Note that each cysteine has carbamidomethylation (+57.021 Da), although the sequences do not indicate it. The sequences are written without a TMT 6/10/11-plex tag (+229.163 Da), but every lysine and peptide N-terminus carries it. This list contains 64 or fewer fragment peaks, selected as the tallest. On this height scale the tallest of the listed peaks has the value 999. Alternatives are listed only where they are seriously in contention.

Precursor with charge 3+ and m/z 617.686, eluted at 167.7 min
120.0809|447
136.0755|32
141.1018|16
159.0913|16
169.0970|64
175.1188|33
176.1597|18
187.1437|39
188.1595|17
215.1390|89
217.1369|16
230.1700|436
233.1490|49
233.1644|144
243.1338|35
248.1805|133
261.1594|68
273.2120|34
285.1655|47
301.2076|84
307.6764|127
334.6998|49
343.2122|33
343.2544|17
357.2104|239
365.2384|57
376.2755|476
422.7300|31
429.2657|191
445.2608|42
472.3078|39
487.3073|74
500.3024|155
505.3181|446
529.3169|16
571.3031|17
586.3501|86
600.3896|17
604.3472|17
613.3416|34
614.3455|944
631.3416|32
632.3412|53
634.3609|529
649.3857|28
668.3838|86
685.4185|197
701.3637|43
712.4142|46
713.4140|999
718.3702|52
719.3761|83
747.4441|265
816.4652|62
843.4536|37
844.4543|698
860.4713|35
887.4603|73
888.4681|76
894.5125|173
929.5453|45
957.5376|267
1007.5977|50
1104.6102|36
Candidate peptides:
1. AQANVMLFLEEK [99%]
Modifications: only the fixed ones
Formula: C78[13C]8H141N17[15N]2O23S
Intensity explained: 80%
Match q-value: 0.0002
Observed mass: 1850.036 Da
Order not shown by the fragments: none
Assigned peaks:
* 713.4140 = b(5)
* 614.3455 = b(4)
* 844.4543 = b(6)
* 634.3609 = y(3)
* 376.2755 = y(1)
* 120.0809 = imm. F
* 505.3181 = y(2)
* 230.1700 = intact tag
* 957.5376 = b(7)
* 747.4441 = y(4)
* 685.4185 = a(5)
* 429.2657 = b(2)
* 894.5125 = y(5)
* 500.3024 = b(3)
* 233.1644 = internal LF-CO
* 215.1390 = internal LE-CO
* 586.3501 = a(4)
* 301.2076 = b(1)
* 487.3073 = y(2)-H2O
* 261.1594 = internal LF
* 816.4652 = a(6)
* 1007.5977 = y(6)
* 929.5453 = a(7)
* 472.3078 = a(3)
* 1104.6102 = b(8)
* 243.1338 = internal LE
* 273.2120 = a(1)

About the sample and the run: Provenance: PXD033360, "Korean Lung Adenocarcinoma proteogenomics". The sample originates from Homo sapiens. Conditions of this sample: material: lung tissue; clinical group: never-smoker lung adenocarcinoma without EGFR or ALK alteration; extract: tryptic peptides, high-pH reversed-phase fraction, global proteome; fraction: 4. Enzyme used for proteolysis: trypsin. Mass spectrometer Q Exactive, fragmentation HCD.